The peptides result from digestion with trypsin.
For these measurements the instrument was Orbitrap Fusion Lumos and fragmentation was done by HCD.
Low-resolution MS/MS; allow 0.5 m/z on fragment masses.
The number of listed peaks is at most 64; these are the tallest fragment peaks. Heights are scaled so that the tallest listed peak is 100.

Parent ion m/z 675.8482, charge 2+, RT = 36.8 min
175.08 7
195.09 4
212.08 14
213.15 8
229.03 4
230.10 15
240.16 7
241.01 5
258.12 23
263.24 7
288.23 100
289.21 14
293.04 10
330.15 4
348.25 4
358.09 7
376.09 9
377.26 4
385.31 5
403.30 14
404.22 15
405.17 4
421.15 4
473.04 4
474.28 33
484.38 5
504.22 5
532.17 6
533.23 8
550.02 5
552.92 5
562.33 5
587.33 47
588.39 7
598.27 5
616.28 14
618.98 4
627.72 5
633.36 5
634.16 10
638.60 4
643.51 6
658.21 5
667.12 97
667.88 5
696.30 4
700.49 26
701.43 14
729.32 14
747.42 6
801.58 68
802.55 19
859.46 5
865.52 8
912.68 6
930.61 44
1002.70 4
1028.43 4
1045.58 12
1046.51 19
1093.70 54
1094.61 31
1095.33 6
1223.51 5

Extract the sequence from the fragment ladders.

Neutral precursor mass: 1349.682 Da, from m/z 675.8482 at charge 2+.

y series read C-terminus first; origin at water plus a proton (19.018):
y1 175.08: +156.06 = R
y2 288.23: +113.15 = L/I
y3 403.30: +115.07 = D
y4 474.28: +70.98 = A
y5 587.33: +113.05 = L/I
y6 700.49: +113.16 = L/I
y7 801.58: +101.09 = T
y8 930.61: +129.03 = E
y9 1093.70: +163.09 = Y
Beyond the last y ion, up to the whole peptide (MH+): 256.99 = a mass that would fit A + W, or E + K/Q, or R + T

The b series goes from the N-terminus, and its starting value is a proton (1.007):
b2 258.12: +257.11 = a mass that would fit A + W, or E + K/Q, or R + T
b3 421.15: +163.03 = Y

What the steps support is [257.11]YETLLADLR; they leave the rest open. Mass does not tell L from I, so L stands for either.

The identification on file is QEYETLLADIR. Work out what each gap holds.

257.11 Da is QE, whose residues add up to 257.101.
Its calculated mass is 1349.683 Da, and the precursor gives 1349.682.

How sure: 99%
Peak annotations: y1 = 175.08; a2 = 230.10; b2-H2O = 240.16; b2 = 258.12; y2 = 288.23; y3-H2O = 385.31; y3 = 403.30; b3-NH3 = 404.22; b3-NH3 13C = 405.17; b3 = 421.15; y4 = 474.28; b4-H2O = 532.17; b4-NH3 = 533.23; y5 = 587.33; y5 13C = 588.39; b5-H2O = 633.36; precursor-H2O 2+ = 667.12; y6 = 700.49; y6 13C = 701.43; b6-NH3 = 747.42; y7 = 801.58; y7 13C = 802.55; b7-H2O = 859.46; y8-H2O = 912.68; y8 = 930.61; b9-H2O = 1045.58; b9-NH3 = 1046.51; y9 = 1093.70; y9 13C = 1094.61